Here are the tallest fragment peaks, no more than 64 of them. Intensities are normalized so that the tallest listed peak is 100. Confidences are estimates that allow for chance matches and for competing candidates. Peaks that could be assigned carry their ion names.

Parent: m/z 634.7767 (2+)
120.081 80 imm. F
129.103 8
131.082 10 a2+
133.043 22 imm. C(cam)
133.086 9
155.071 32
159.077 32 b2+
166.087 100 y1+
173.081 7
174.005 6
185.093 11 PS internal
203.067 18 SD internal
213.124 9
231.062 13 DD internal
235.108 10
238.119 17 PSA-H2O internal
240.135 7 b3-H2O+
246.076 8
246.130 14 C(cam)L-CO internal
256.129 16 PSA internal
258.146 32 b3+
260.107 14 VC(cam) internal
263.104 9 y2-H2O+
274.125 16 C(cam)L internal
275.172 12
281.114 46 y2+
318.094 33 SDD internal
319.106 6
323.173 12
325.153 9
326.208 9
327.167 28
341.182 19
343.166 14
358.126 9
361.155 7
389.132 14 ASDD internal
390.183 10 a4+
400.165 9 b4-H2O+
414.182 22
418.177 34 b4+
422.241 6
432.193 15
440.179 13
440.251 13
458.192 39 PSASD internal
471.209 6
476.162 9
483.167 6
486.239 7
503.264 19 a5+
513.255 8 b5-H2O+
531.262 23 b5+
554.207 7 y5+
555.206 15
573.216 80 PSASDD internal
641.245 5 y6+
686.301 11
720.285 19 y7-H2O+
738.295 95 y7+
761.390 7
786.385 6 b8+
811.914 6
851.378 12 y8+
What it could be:
  SAVC(cam)LPSASDDF - 99%
Modifications: carbamidomethylation on C4
Precursor mass error: -0.2 ppm
Bonds covered: 9 of 11
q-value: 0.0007
Source protein: Chymotrypsinogen A (P00766)
Position in protein: 119-130
Taxon: Bos taurus
Measured neutral mass: 1267.539 Da

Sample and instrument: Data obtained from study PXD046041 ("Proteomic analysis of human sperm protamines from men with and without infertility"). Sample: Homo sapiens. Conditions of this sample: material: sperm; extract: acid-extracted protamines, gel bands of protamine 1 and 2. Protease: chymotrypsin. Instrument for these spectra: Orbitrap Fusion Lumos.